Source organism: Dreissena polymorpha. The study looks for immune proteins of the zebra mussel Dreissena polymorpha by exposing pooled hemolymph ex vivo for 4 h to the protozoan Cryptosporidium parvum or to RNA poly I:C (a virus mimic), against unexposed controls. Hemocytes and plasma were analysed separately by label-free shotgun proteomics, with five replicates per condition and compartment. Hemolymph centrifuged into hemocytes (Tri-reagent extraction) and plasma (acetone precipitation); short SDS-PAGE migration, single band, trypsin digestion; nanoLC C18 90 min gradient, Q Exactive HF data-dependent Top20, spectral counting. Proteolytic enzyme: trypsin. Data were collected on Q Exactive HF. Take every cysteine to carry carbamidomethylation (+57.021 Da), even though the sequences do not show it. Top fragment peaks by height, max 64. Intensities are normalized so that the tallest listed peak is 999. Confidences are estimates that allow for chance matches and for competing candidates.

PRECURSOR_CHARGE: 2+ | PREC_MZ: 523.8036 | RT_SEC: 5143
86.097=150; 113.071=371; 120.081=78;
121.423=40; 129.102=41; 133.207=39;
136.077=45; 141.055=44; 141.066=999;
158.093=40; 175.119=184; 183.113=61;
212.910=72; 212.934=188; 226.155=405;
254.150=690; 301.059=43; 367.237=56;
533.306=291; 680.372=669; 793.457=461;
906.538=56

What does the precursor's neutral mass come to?
Subtract 1.00728 from the m/z and multiply the result by 2: 1045.593 Da.

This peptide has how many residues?
9 amino acid residues.

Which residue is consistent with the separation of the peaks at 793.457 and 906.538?
Difference 113.081, in line with leucine or isoleucine (L/I) (residue mass 113.084).

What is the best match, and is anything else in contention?
(+43.01)-PILFSTVAR (confidence 85%); alternatively something unlisted (confidence 15%)

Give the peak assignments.
86.097: immonium L/I; 113.071: a1; 120.081: immonium F; 141.066: b1; 158.093: y1-NH3; 175.119: y1; 226.155: a2; 254.150: b2; 367.237: b3; 533.306: y5; 680.372: y6; 793.457: y7; 906.538: y8

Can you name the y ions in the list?
y1, y5, y6, y7 and y8.

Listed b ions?
b1, b2 and b3.

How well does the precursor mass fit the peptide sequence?
The m/z should be 523.8033 in theory, so the error is +0.6 ppm.